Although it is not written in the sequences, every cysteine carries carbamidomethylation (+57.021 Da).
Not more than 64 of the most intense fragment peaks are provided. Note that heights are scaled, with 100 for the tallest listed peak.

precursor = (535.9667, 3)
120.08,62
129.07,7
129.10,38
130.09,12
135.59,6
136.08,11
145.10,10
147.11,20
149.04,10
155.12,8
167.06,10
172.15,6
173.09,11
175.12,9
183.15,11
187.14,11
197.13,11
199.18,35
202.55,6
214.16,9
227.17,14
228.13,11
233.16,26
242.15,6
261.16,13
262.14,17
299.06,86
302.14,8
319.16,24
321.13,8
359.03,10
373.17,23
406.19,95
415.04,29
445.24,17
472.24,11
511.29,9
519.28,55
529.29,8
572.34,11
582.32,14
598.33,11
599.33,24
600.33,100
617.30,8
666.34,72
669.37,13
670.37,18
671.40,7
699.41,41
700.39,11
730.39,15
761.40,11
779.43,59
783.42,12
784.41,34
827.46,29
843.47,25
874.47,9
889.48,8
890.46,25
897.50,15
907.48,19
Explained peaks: {"y1": 147.11, "y2": 262.14, "y3": 319.16, "y4": 406.19, "y5": 519.28, "y6": 666.34, "y7": 779.43, "y8": 907.48, "b5": 529.29, "b6": 600.33, "b7": 699.41, "b8": 827.46, "b14^2": 730.39, "y1-H2O": 129.10, "y1-NH3": 130.09, "y3-NH3": 302.14, "y8-H2O": 889.48, "y8-NH3": 890.46, "y8-H2O^2": 445.24, "b5-H2O": 511.29, "b6-H2O": 582.32, "a6": 572.34, "int TA-CO": 145.10, "int TA": 173.09, "int QL-CO": 214.16, "int VQ": 228.13, "int LF-CO": 233.16, "int QL": 242.15, "int LF": 261.16, "int AETA": 373.17, "immonium F": 120.08}
Proposed peptides:
  KVAETAVQLFISGDK, probability 99%
Modifications: none
Chemical formula: C72H120N18O23
Explained intensity: 64%
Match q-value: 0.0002
Protein: Eukaryotic peptide chain release factor subunit 1 (ETF1, P62495)
Organism: Homo sapiens
Neutral mass: 1604.878 Da

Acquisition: Origin (species): Homo sapiens. CD4 T cells lysed in Triton buffer; anti-PKCθ immunoprecipitation on protein G beads; 1D SDS-PAGE, 6 gel regions in-gel trypsin digested; nanoLC C18 40 cm, Q Exactive Plus DDA top10 HCD; fractions merged in search. The sample was digested using trypsin.